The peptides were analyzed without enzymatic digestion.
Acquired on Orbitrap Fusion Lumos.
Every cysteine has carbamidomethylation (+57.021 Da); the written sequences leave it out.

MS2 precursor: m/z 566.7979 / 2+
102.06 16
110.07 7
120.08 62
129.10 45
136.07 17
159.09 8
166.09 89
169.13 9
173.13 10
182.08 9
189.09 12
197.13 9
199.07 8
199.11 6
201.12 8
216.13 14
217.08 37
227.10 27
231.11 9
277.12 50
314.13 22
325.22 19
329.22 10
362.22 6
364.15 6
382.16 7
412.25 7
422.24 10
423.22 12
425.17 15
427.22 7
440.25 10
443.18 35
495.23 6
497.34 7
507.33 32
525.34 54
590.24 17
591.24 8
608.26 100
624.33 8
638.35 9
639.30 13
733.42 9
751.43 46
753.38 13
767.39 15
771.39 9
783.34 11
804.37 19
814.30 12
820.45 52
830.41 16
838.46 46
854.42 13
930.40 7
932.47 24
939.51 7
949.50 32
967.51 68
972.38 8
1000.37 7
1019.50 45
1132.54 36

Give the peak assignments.
m/z 102.06: immonium E
m/z 120.08: immonium F
m/z 166.09: y1
m/z 169.13: int PV-28
m/z 173.13: a2
m/z 189.09: int ES-28
m/z 197.13: int PV
m/z 199.07: int ES-18
m/z 199.11: int PE-28
m/z 201.12: b2
m/z 216.13: int SK
m/z 217.08: int ES
m/z 227.10: int PE
m/z 277.12: y2-18
m/z 314.13: int PES
m/z 325.22: int KPV
m/z 329.22: b3
m/z 364.15: y3-18
m/z 382.16: y3
m/z 412.25: int SKPV
m/z 423.22: int PVPE
m/z 443.18: int PESE
m/z 497.34: a5
m/z 507.33: b5-18
m/z 525.34: b5
m/z 590.24: y5-18
m/z 608.26: y5
m/z 639.30: int PVPESE
m/z 733.42: b7-18
m/z 751.43: b7
m/z 804.37: y7
m/z 820.45: b8-18
m/z 838.46: b8
m/z 932.47: y8
m/z 939.51: a9
m/z 949.50: b9-18
m/z 967.51: b9
m/z 1019.50: y9

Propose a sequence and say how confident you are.
LSKPVPESEF
Estimated confidence: 0.99
Alternatives: none in contention

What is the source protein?
Eukaryotic translation initiation factor 4 gamma 1 (EIF4G1, Q04637, Homo sapiens), residues 331 to 340.

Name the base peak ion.
The peak at m/z 608.26 comes from y5, that is, the last 5 residues (PESEF), charge 1+.

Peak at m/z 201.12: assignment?
At m/z 201.12: b2, corresponding to the first 2 residues (LS), charge 1+.

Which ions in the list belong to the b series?
b2, b3, b5, b7, b8 and b9.